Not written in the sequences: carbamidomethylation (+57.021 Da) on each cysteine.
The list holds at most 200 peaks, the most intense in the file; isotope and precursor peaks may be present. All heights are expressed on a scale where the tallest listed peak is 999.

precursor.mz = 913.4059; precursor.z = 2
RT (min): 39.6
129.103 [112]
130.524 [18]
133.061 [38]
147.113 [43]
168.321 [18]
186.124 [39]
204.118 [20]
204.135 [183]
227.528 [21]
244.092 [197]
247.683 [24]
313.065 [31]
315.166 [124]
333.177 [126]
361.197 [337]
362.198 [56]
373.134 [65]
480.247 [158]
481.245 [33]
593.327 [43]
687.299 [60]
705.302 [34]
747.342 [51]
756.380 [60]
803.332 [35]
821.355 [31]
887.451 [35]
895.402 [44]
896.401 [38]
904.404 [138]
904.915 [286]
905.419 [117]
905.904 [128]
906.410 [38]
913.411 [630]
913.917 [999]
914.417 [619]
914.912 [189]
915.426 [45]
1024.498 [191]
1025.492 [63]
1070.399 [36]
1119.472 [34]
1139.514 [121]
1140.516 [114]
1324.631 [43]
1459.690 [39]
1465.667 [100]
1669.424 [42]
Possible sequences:
1) DQEEGKN[Deamidated]HMYLFEGK	99%
Modified residues: deamidation on N7
Elemental formula: C79H116N20O28S
Calculated monoisotopic mass: 1824.7989 Da
Mass error: -0.9 ppm
Bonds covered: 11 of 14
Protein match: Chromodomain-helicase-DNA-binding protein 1-like (CHD1L, Q86WJ1)
Species: Homo sapiens
Order not shown by the fragments: D1-Q2, G5-K6, H8-M9
Fragment assignments:
147.113,y1
204.135,y2
333.177,y3
480.247,y4
593.327,y5
756.380,y6
1024.498,y8
1139.514,y9
1324.631,y11
244.092,b2
373.134,b3
687.299,b6
129.103,y1-18
186.124,y2-18
315.166,y3-18
803.332,b13-17^2
904.404,precursor-18^2
913.411,precursor^2
481.245,y4 isotope
913.917,precursor^2 isotope
914.417,precursor^2 2nd isotope
914.912,precursor^2 3rd isotope
1140.516,y9 isotope

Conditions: Species of origin: Homo sapiens. Experimental condition: strain: LoVo. Proteins were proteolysed with trypsin. Fragmented by HCD.